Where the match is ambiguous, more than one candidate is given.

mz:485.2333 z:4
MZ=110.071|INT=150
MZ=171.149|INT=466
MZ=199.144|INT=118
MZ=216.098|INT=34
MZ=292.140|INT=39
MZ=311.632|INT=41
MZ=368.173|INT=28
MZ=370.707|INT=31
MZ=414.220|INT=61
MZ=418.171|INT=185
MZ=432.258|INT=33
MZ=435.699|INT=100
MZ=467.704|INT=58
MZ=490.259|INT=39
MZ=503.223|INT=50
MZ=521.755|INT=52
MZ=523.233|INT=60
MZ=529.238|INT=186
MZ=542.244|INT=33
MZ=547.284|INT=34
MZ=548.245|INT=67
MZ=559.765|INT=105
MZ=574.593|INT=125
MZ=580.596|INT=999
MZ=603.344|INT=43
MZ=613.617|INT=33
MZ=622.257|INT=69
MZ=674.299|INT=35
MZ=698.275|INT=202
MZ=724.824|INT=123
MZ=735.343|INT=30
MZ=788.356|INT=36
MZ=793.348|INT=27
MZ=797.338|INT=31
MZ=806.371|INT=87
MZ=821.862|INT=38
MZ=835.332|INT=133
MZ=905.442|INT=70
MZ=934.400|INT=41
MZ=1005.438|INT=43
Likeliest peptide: VVPGHTNDLAVHC(triox)DREK
Reliability: 90%
Precursor mass error: -1.0 ppm | Share of listed intensity explained: 83% | Bonds covered: 13 of 16 | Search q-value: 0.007 | Precursor neutral mass: 1936.904 Da
Peak identities: 432.258 -> y3 +REK, 547.284 -> y4 +D, 698.275 -> y5 +C(triox), 835.332 -> y6 +H, 418.171 -> y6 2+, 934.400 -> y7 +V, 467.704 -> y7 2+, 1005.438 -> y8 +A, 503.223 -> y8 2+, 559.765 -> y9 2+ +L, 674.299 -> y11 2+ +ND, 724.824 -> y12 2+ +T, 793.348 -> y13 2+ +H, 529.238 -> y13 3+, 821.862 -> y14 2+ +G, 548.245 -> y14 3+, 580.596 -> y15 3+ +P, 435.699 -> y15 4+, 613.617 -> y16 3+ +V, 199.144 -> b2 +VV, 414.220 -> b12 3+, 171.149 -> a2, 216.098 -> internal TN, 292.140 -> internal PGH, 622.257 -> internal PGHTND, 110.071 -> immonium H

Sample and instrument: The study covers Yarrowia lipolytica and Rhodotorula toruloides. Experimental condition: strain: IFO0880; material: cells; method: label-free data-dependent acquisition, Orbitrap Fusion Lumos. Protein digestion was performed with trypsin. The data were collected using HCD fragmentation.